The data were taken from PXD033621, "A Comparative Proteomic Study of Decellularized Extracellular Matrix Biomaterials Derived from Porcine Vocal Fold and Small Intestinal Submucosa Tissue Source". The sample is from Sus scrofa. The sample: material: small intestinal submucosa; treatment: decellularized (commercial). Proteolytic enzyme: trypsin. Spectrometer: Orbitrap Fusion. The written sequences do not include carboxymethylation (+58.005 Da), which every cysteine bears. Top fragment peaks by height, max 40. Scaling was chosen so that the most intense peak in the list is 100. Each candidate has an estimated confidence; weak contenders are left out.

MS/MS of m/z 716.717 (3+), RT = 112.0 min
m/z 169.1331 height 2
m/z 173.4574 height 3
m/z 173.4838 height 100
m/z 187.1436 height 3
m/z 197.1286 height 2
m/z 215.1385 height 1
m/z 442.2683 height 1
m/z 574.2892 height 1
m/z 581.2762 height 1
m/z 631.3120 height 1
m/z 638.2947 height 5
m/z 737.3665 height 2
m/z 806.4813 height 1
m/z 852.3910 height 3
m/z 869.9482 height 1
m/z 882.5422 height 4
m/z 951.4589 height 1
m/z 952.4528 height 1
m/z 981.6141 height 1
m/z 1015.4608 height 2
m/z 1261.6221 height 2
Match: TLPVPVVSLNIYDVGSTAM(+15.99)R [90%]
PTMs: oxidation on M19; Cleavages seen: 6 of 19; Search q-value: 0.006; Residues whose order the peaks leave open: T1-L2, P3-I11, S16-R20
Peak labels: 581.2762: y5; 638.2947: y6 +G; 737.3665: y7 +V; 852.3910: y8 +D; 1015.4608: y9 +Y; 215.1385: b2 +TL; 951.4589: y9-CH4SO; 197.1286: b2-H2O; 187.1436: a2